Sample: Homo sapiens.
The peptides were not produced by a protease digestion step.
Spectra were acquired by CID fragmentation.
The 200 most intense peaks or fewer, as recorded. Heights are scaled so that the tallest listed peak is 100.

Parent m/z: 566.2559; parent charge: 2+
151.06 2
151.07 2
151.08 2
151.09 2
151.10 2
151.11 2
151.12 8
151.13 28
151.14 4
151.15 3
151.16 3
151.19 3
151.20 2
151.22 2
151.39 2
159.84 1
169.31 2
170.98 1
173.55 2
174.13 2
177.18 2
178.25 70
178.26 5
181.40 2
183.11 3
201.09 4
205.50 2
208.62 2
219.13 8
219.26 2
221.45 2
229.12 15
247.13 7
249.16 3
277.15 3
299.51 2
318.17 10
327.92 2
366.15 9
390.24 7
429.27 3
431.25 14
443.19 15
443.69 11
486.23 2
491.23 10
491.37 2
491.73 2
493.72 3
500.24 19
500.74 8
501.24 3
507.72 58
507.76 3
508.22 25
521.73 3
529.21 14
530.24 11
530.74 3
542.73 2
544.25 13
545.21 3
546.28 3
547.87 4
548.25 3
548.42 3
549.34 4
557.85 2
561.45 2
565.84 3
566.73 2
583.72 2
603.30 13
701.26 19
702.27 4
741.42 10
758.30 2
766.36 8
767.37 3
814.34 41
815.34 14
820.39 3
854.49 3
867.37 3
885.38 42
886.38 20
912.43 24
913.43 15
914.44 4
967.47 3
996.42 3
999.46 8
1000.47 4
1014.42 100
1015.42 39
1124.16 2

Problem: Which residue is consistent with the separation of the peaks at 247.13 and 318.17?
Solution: A difference of 71.04 is observed; it matches alanine (A), residue mass 71.04.

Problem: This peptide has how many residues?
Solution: It contains 10 residues.

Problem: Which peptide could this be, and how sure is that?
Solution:
  AM[+15.9949]FYGDLAEV (firm, 99%)

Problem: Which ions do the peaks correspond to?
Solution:
201.09 internal-AE
229.12 y2-H2O+
247.13 y2+
318.17 y3+
366.15 b3+
431.25 y4+
529.21 b4+
546.28 y5+
603.30 y6+
701.26 b6+
702.27 b6+ iso1
766.36 y7+
767.37 y7+ iso1
814.34 b7+
815.34 b7+ iso1
867.37 b8-H2O+
885.38 b8+
886.38 b8+ iso1
996.42 b9-H2O+
1014.42 b9+
1015.42 b9+ iso1

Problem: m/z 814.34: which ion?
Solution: The peak at m/z 814.34 is b7+: the first 7 residues (AMFYGDL), charge 1+.

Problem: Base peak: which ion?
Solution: You are looking at b9+ at m/z 1014.42, which corresponds to the first 9 residues (AMFYGDLAE), charge 1+.

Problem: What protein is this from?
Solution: BTB/POZ domain-containing protein 6 (BTBD6, Q96KE9), residues 167 to 176.

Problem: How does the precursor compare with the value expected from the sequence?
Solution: Theoretical m/z = 566.2550, thus error = +1.6 ppm.